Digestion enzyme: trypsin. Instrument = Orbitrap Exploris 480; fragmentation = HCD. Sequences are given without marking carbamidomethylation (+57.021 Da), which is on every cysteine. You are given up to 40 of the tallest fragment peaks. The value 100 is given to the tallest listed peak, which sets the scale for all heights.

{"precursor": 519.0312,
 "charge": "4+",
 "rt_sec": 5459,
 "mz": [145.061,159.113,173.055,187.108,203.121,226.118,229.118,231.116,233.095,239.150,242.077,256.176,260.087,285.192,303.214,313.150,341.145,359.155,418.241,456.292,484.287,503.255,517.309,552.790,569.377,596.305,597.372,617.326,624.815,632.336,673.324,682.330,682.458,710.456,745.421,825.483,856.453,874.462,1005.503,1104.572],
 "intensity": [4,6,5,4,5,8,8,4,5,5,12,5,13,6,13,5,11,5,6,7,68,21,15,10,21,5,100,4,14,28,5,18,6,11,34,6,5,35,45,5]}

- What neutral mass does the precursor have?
  The m/z less the proton mass (1.00728), all multiplied by 4, is 2072.096 Da.

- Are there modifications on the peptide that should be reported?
  No, there is none to report.

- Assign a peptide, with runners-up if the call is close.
  #1 VRVELLDGSVMELDVDRK, 0.99

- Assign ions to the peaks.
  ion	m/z
b5	597.372
b4	484.287
y8	1005.503
y7	874.462
y6	745.421
y5	632.336
y8^2	503.255
a5	569.377
y12^2	682.330
y4	517.309
y11^2	624.815
internal-DGS	260.087
y2	303.214
internal-DGS-H2O	242.077
b6	710.456
y9^2	552.790
internal-VE	229.118
a4	456.292
y3	418.241
a6	682.458
internal-SV-CO	159.113
b7	825.483
b2-NH3	239.150
internal-VM-CO	203.121
y12-H2O^2	673.324
b2	256.176
internal-DGSV	359.155
internal-DG	173.055
y7-H2O	856.453
y10^2	596.305
y9	1104.572
internal-GS	145.061
internal-SV	187.108
internal-VM	231.116

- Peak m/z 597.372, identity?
  The peak at m/z 597.372 is the ion b5, which here means the first 5 residues (VRVEL), charge 1+.

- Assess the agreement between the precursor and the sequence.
  The m/z calculates to 519.0307, so the error is +1.0 ppm.